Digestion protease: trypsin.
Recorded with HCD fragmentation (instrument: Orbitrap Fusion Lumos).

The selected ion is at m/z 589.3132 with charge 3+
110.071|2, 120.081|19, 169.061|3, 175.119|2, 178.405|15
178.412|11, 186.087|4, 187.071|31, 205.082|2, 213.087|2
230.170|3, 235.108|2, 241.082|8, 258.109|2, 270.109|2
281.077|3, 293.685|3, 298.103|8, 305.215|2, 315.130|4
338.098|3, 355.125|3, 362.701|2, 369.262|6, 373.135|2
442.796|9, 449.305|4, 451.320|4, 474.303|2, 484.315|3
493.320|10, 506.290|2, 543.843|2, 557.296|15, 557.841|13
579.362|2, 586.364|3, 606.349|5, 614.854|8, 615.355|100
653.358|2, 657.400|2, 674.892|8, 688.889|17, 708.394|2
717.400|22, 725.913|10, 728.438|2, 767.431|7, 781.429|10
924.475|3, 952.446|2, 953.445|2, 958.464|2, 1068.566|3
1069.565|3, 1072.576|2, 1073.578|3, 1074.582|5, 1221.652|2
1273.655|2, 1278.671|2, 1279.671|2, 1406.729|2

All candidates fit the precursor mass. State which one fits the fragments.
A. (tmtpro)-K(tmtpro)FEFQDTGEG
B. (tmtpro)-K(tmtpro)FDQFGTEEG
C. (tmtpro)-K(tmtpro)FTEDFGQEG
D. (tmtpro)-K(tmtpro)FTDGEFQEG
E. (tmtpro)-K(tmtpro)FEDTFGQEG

Answer: C ((tmtpro)-K(tmtpro)FTEDFGQEG). Matched b and y ions stand at 4 for A, 4 for B, 9 for C, 6 for D and 7 for E.

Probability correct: 99%
Peak assignments: 120.081 is imm F; 186.087 is int(GQ); 187.071 is y2-18; 205.082 is y2; 258.109 is int(QE); 305.215 is whole tag; 315.130 is y3-18; 369.262 is b1^2+; 373.135 is y4-17; 442.796 is b2^2+; 484.315 is b3-18^2+; 493.320 is b3^2+; 557.841 is b4^2+; 606.349 is b5-18^2+; 615.355 is b5^2+; 688.889 is b6^2+; 708.394 is b7-18^2+; 717.400 is b7^2+; 781.429 is b8^2+